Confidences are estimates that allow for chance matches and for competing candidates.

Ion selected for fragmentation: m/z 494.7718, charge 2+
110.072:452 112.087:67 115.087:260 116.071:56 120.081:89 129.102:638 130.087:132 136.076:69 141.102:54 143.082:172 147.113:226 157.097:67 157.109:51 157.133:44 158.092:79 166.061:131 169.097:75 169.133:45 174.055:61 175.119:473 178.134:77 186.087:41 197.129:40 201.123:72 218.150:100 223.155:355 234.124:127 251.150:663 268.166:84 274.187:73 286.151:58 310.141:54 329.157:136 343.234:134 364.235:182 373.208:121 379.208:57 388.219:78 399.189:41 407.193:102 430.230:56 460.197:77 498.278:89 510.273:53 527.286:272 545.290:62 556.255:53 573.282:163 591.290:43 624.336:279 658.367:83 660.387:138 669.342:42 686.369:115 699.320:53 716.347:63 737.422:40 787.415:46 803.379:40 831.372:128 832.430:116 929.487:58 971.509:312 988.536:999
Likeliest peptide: RGDMLLQR
Confidence: 0.99
Alternative assignments: none close
Mass error: +0.7 ppm | Matched intensity: 30% | Residues the ladder does not order: G2-D3
Peak assignments: y1 +R 175.12, y5 660.39, y7 +GD 832.43, b3 +RGD 329.16, b4 +M 460.20, b5 +L 573.28, b6 +L 686.37, y1-H2O 157.11, y1-NH3 158.09, y2-NH3 286.15, y6-H2O^2 379.21, b5-NH3 556.26, b6-NH3 669.34, a5 545.29, a6 658.37, p 988.54, immonium R-NH3 112.09

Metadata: The study's record names Spodoptera frugiperda and Trichoplusia ni. Sample details: strain: Sf21; material: cells; extract: tryptic peptides, high pH reversed-phase prefractionated; method: MaxQuant Andromeda peak list, HCD FTMS. Peptides were produced with trypsin as the protease. Note that fragments of known charge are reported as if singly charged.